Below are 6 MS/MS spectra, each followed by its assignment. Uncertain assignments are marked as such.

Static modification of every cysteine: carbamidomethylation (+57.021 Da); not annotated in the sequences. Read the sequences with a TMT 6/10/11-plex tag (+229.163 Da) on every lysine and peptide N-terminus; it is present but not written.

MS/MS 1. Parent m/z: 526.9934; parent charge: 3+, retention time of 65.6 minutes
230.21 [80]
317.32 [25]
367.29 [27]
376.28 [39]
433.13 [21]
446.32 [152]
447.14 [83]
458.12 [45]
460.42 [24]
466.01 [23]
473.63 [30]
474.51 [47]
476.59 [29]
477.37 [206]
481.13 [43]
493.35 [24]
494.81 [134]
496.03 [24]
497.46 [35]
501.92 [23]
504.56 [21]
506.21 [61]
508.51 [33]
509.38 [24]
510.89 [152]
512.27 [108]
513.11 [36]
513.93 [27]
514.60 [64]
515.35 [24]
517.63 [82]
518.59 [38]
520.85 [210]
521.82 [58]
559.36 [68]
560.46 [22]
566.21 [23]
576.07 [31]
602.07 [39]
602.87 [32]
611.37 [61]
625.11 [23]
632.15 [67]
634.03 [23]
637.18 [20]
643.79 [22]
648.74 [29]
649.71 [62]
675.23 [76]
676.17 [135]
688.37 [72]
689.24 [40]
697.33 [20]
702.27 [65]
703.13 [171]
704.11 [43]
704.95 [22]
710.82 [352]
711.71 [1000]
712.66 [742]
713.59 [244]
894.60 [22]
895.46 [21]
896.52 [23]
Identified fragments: 376.28 y1 | 446.32 y4++ | 510.89 y5++ | 317.32 b1 | 559.36 b3 | 688.37 b4 | 560.46 b3 isotope | 689.24 b4 isotope
Candidate peptides:
- SLEEGTKK, probability 0.90
Theoretical neutral mass: 1577.9597 Da
Residues the ladder does not order: L2-E3, G5-K7

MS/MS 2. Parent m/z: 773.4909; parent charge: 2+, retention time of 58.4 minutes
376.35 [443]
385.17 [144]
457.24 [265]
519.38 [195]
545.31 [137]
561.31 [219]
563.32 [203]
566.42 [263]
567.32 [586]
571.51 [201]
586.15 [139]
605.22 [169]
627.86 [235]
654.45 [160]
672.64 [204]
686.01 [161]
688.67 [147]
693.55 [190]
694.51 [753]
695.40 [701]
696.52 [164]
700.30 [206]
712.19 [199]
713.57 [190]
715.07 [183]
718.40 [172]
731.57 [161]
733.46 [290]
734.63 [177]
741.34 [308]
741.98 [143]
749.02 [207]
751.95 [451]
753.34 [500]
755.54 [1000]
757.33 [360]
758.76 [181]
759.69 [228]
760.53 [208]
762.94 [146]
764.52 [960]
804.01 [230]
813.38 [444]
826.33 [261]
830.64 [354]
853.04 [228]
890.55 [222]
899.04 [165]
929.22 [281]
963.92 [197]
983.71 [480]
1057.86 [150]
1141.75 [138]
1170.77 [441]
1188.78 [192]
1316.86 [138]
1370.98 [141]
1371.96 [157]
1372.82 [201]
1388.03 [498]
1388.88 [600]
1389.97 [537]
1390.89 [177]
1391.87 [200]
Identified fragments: 376.35 y1 | 733.46 y2 | 983.71 y4 | 563.32 b3 | 700.30 b4 | 813.38 b5 | 1170.77 b6 | 545.31 b3-H2O | 764.52 parent-H2O++ | 734.63 y2 isotope
Candidate peptides:
- MTTHLKK, probability 0.80

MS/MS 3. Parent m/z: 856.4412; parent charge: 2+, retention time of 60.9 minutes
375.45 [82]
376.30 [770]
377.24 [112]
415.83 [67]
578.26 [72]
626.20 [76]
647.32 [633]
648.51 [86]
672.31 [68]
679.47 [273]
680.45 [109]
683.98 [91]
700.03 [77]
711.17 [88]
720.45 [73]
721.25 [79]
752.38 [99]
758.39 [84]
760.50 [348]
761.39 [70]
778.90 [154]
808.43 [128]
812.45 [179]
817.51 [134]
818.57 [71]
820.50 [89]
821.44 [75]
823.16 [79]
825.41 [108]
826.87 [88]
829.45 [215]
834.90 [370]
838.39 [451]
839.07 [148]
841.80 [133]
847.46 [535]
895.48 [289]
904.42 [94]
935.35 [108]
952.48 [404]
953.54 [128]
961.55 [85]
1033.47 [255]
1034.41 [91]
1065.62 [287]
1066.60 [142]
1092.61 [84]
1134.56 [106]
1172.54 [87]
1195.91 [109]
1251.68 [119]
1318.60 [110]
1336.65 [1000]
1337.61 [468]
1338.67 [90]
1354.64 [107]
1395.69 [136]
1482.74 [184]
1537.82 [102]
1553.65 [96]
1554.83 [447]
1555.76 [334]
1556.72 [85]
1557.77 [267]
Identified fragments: 376.30 y1 | 578.26 y3 | 679.47 y4 | 808.43 y5 | 895.48 y6 | 952.48 y7 | 1065.62 y8 | 1251.68 y10 | 626.20 y10++ | 1338.67 y11 | 1395.69 y12 | 647.32 b5 | 760.50 b6 | 817.51 b7 | 904.42 b8 | 1033.47 b9 | 1134.56 b10 | 1336.65 b12 | 1318.60 b12-H2O | 847.46 parent-H2O++ | 377.24 y1 isotope | 648.51 b5 isotope | 680.45 y4 isotope | 761.39 b6 isotope | 818.57 b7 isotope | 953.54 y7 isotope | 1034.41 b9 isotope | 1066.60 y8 isotope | 1337.61 b12 isotope
Candidate peptides:
- SGSGEIGSETSDK, probability 0.99
Theoretical neutral mass: 1710.8678 Da
Residues the ladder does not order: G4-E5, S11-D12

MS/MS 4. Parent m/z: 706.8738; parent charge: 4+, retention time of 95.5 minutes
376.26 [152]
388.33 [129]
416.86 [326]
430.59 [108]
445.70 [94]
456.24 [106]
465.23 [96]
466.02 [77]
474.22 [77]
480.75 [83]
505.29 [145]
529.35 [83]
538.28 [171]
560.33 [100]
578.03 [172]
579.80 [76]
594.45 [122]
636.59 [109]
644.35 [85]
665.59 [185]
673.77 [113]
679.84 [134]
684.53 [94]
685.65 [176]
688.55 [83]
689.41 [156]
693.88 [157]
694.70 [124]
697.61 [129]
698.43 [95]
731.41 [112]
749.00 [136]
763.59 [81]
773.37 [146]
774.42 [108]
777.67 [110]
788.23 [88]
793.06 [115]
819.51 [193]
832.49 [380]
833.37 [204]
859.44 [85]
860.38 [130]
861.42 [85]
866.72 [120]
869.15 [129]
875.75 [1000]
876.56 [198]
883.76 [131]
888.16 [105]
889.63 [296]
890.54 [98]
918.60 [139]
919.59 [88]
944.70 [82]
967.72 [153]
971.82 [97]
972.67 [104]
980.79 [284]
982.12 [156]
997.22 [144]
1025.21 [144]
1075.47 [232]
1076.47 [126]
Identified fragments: 376.26 y1 | 505.29 y2 | 832.49 y5 | 416.86 y5++ | 749.00 y11++ | 777.67 y12++ | 875.75 y14++ | 644.35 b4 | 773.37 b5 | 860.38 b6 | 474.22 b7++ | 1075.47 b8 | 819.51 b14++ | 869.15 b15++ | 997.22 b17++ | 833.37 y5 isotope | 861.42 b6 isotope | 1076.47 b8 isotope
Candidate peptides:
- GNDQESSQPVGPVIVQQPTEEK, probability 0.99
Theoretical neutral mass: 2823.4656 Da
Residues the ladder does not order: G1-Q4, P9-V10, P12-I14, P18-E20

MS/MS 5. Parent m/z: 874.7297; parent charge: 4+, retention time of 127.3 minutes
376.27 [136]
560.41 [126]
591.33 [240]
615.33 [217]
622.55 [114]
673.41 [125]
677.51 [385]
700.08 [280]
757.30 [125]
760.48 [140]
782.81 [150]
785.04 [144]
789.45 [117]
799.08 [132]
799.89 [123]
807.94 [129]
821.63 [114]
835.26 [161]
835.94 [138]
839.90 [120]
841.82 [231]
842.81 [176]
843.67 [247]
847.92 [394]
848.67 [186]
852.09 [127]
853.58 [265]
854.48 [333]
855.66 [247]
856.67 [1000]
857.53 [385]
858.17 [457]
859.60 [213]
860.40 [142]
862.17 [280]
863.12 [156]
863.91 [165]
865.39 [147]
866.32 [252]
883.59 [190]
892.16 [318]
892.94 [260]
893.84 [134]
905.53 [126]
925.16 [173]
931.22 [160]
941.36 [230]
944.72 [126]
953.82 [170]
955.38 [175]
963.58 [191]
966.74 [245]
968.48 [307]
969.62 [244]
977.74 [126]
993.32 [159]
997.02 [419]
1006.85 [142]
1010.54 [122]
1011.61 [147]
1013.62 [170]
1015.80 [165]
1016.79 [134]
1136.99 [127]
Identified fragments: 376.27 y1 | 856.67 y11++ | 892.16 y12++ | 1013.62 y7-H2O | 807.94 b13++ or y10++ | 997.02 b17-H2O++ or y14-H2O++
Candidate peptides:
- VPDTNVSLEDVSEVAPEKPITTENPK, probability 0.90
Theoretical neutral mass: 3494.8964 Da
Residues the ladder does not order: V1-V14, P16-P25

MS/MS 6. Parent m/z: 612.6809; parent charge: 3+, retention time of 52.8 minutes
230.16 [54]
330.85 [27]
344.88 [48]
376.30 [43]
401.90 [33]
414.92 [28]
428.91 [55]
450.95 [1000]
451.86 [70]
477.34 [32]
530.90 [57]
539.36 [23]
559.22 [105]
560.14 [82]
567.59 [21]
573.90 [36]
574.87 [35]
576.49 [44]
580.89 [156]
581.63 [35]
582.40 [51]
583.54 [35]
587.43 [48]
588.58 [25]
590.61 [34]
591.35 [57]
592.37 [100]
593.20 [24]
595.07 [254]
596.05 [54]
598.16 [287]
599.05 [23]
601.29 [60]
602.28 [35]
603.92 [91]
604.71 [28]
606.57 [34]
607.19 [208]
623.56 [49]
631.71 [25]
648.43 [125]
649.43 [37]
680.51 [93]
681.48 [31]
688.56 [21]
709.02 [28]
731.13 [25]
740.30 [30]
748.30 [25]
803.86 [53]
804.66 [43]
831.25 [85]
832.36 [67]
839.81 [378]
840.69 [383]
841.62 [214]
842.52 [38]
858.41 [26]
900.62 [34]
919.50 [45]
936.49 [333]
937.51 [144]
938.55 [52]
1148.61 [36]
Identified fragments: 376.30 y1 | 477.34 y2 | 591.35 y3 | 648.43 y4 | 936.49 y6 | 1148.61 y8 | 587.43 b1 | 688.56 b2 | 900.62 b4 | 450.95 b4++ | 530.90 b5++ | 595.07 b6++ | 623.56 b7++ | 680.51 b8++ | 731.13 b9++ | 588.58 b1 isotope | 649.43 y4 isotope | 937.51 y6 isotope
Candidate peptides:
- KTPDCQGNTK, probability 0.99
Theoretical neutral mass: 1835.0180 Da
Residues the ladder does not order: P3-D4

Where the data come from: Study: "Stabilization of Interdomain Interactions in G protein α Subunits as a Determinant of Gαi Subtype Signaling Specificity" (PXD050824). Source species: Homo sapiens. The protease used was trypsin. Run on Orbitrap Fusion, fragmented with CID. Fragment tolerance: 0.5 m/z.